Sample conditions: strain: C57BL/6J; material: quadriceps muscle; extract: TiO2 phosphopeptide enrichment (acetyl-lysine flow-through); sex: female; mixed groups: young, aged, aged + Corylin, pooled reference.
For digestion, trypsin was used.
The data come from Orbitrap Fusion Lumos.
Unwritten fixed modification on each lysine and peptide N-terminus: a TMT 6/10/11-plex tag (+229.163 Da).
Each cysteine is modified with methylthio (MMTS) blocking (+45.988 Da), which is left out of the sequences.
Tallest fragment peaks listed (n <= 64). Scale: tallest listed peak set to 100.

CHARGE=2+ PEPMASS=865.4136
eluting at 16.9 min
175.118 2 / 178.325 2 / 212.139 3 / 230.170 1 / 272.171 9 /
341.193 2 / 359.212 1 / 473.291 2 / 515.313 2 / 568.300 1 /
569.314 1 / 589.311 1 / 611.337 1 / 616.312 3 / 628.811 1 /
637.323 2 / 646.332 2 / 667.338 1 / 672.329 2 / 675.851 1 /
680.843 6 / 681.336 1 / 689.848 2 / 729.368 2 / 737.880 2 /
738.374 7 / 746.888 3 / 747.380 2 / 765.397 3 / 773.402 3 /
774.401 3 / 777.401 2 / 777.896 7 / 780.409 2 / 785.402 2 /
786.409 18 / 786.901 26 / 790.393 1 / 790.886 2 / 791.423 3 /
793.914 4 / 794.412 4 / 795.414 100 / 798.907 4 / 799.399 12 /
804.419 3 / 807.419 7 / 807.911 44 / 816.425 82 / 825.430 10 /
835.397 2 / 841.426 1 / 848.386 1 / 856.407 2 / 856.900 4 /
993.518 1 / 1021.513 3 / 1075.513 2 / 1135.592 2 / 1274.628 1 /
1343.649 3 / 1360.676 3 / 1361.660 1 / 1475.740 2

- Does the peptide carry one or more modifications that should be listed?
  Yes, this peptide carries phosphorylation on S9.

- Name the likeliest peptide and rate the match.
  1) ERFETERNS(ph)PR (near certain, 99%)

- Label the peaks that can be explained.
  - 175.12: y1
- 272.17: y2
- 359.21: b1
- 515.31: b2
- 791.42: b4
- 1021.51: b6
- 589.31: b7^2+
- 646.33: b8^2+
- 341.19: y3-H3PO4
- 611.34: y5-H3PO4
- 841.43: y7-H3PO4
- 774.40: b4-NH3
- 1274.63: b8-NH3
- 637.32: b8-H2O^2+
- 1360.68: b9-H3PO4
- 680.84: b9-H3PO4^2+
- 729.37: b10-H3PO4^2+
- 993.52: a6
- 816.43: p-H3PO4^2+
- 856.41: p-H2O^2+
- 856.90: p-NH3^2+
- 230.17: tag ion

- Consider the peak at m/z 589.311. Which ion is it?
  The annotation at m/z 589.311 is b7^2+, which stands for the first 7 residues (ERFETER), charge 2+.